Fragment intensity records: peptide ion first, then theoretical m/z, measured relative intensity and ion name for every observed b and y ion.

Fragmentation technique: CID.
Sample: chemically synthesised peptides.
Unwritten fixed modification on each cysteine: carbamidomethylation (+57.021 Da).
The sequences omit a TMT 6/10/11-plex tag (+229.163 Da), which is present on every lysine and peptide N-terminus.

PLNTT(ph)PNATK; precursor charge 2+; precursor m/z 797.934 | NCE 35
376.276	12	y1
440.307	4	b2
470.739	1	y6++
477.323	5	y2
548.361	3	y3
554.350	7	b3
655.398	4	b4
759.456	100	y5
836.412	2	b5
933.464	1	b6
1041.518	2	y7
1047.507	3	b7
1118.544	1	b8
1155.561	1	y8
1219.592	6	b9

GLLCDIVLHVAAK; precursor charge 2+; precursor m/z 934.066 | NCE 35
287.192	7	b1
376.276	39	y1
400.276	17	b2
447.313	29	y2
513.360	19	b3
518.350	55	y3
617.418	41	y4
625.860	3	b9++
673.390	7	b4
675.394	11	b10++
677.889	5	y10++
710.913	6	b11++
734.431	4	y11++
746.431	2	b12++
754.477	59	y5
788.417	100	b5
790.973	7	y12++
867.561	83	y6
901.501	52	b6
966.630	25	y7
1000.570	51	b7
1079.714	51	y8
1113.654	57	b8
1194.741	15	y9
1250.713	32	b9
1349.781	31	b10
1354.771	20	y10
1420.818	19	b11
1467.855	8	y11
1491.855	19	b12
1580.940	3	y12

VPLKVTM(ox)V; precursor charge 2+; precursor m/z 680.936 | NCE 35
329.239	54	b1
366.169	1	y3
448.820	7	b4++
498.355	13	b5++
516.820	14	y7++
539.375	3	b3
548.878	17	b6++
622.396	16	b7++
822.496	2	y5
896.633	1	b4
935.580	1	y6
995.702	3	b5
1032.632	100	y7
1096.749	1	b6

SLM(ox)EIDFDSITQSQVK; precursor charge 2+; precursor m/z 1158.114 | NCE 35
376.276	21	y1
475.344	7	y2
603.403	7	y3
690.435	29	y4
706.364	14	b4
818.493	14	y5
819.448	14	b5
869.957	57	y13++
919.541	43	y6
934.475	50	b6
1032.625	7	y7
1081.544	14	b7
1119.657	100	y8
1196.571	43	b8
1234.684	21	y9
1381.752	71	y10
1396.687	7	b10
1496.779	43	y11
1497.734	21	b11
1609.864	14	y12
1738.906	7	y13
1939.952	7	b15

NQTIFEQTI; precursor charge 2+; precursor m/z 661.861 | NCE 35
233.150	13	y2
344.213	7	b1
361.208	10	y3
472.272	10	b2
490.251	20	y4
573.319	20	b3
637.319	73	y5
686.403	100	b4
750.403	7	y6
833.472	33	b5
962.514	30	b6
1090.573	33	b7

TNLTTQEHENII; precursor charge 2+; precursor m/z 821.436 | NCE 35
445.261	2	b2
558.345	2	b3
577.804	9	b8++
599.309	1	y10++
625.330	3	y5
642.325	24	b9++
656.331	3	y11++
659.393	4	b4
699.347	65	b10++
754.373	4	y6
755.889	100	b11++
760.440	4	b5
888.499	3	b6
983.479	1	y8
1017.541	7	b7
1084.527	1	y9
1154.600	2	b8
1283.643	1	b9

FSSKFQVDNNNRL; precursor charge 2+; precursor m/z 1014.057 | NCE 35
377.239	2	b1
464.271	4	b2
486.746	1	y8++
516.289	2	y4
551.303	3	b3
592.347	2	b6++
630.332	92	y5
641.882	3	b7++
699.395	12	b8++
738.910	2	y10++
745.359	10	y6
756.417	3	b9++
782.426	4	y11++
813.438	6	b10++
825.942	17	y12++
844.427	6	y7
870.459	3	b11++
908.561	12	b4
948.510	31	b12++
972.486	9	y8
1055.629	6	b5
1119.554	9	y9
1183.688	11	b6
1282.756	10	b7
1397.783	100	b8
1476.812	2	y10
1511.826	3	b9
1563.844	2	y11
1625.869	2	b10
1650.876	8	y12
1739.912	2	b11

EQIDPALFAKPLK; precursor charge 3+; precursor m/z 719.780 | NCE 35
359.213	17	b1
376.276	35	y1
472.339	15	y4++
487.271	28	b2
489.360	7	y2
507.857	15	y5++
581.392	27	y6++
586.413	96	y3
600.355	25	b3
637.934	13	y7++
673.452	6	y8++
715.382	9	b4
721.979	12	y9++
779.492	14	y10++
786.464	100	b10++
812.435	3	b5
834.990	3	b11++
836.034	11	y11++
883.472	15	b6
891.532	13	b12++
900.063	12	y12++
943.670	14	y4
996.556	10	b7
1014.708	13	y5
1143.625	4	b8
1161.776	3	y6
1214.662	6	b9
1274.860	2	y7
1442.950	2	y9

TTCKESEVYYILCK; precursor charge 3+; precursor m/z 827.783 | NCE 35
331.218	2	b1
376.276	18	y1
475.281	3	b4++
536.306	39	y2
539.802	14	b5++
583.318	8	b6++
647.839	68	b7++
649.390	58	y3
697.374	58	b8++
762.474	33	y4
766.897	2	y10++
778.905	58	b9++
860.437	100	b10++
916.979	39	b11++
925.538	27	y5
945.526	1	y11++
949.554	2	b4
973.521	20	b12++
1025.541	1	y12++
1053.536	8	b13++
1076.065	4	y13++
1078.597	2	b5
1088.601	22	y6
1165.629	7	b6
1187.670	9	y7
1294.671	3	b7
1316.712	2	y8
1393.740	3	b8
1403.744	5	y9
1556.803	2	b9
1719.866	1	b10
1832.950	1	b11

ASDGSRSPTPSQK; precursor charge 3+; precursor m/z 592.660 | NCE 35
301.207	4	b1
344.713	6	y4++
376.276	8	y1
388.239	4	b2
395.237	1	y5++
402.214	16	b6++
443.763	1	y6++
445.730	10	b7++
487.279	4	y7++
494.256	2	b8++
503.266	49	b3
504.334	17	y2
544.780	9	b9++
560.288	23	b4
565.330	6	y8++
608.846	2	y9++
636.823	4	b11++
637.357	100	y10++
647.320	4	b5
688.419	28	y4
694.870	5	y11++
700.852	6	b12++
738.386	16	y12++
789.467	5	y5
803.421	3	b6
886.520	10	y6
973.552	6	y7
1088.553	1	b9